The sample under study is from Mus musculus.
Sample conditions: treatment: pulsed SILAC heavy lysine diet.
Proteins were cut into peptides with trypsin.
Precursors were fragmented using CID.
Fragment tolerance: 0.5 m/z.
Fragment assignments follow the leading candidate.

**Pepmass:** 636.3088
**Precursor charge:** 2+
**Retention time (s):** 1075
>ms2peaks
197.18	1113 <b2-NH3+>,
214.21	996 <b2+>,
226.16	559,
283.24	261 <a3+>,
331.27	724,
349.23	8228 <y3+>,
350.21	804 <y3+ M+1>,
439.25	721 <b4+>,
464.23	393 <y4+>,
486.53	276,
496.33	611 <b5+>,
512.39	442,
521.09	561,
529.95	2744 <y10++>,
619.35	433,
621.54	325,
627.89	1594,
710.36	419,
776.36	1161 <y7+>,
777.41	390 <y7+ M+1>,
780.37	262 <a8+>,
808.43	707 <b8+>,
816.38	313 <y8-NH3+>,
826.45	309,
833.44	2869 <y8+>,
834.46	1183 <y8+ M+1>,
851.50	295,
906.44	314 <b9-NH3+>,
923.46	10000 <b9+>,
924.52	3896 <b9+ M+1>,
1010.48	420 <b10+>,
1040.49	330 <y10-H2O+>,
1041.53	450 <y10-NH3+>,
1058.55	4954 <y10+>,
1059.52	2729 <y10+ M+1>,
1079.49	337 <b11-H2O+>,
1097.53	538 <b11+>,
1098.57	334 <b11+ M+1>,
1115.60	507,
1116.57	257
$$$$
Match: GRPQGPSQDSSR
How sure: confident, 99%
Alternative assignments: none
Modifications: none
Monoisotopic mass: 1270.6014 Da
Precursor mass error: +1.3 ppm
Intensity explained: 88%
Protein's organism: Mus musculus
Residues the ladder does not order: G1-R2, P3-Q4, P6-Q8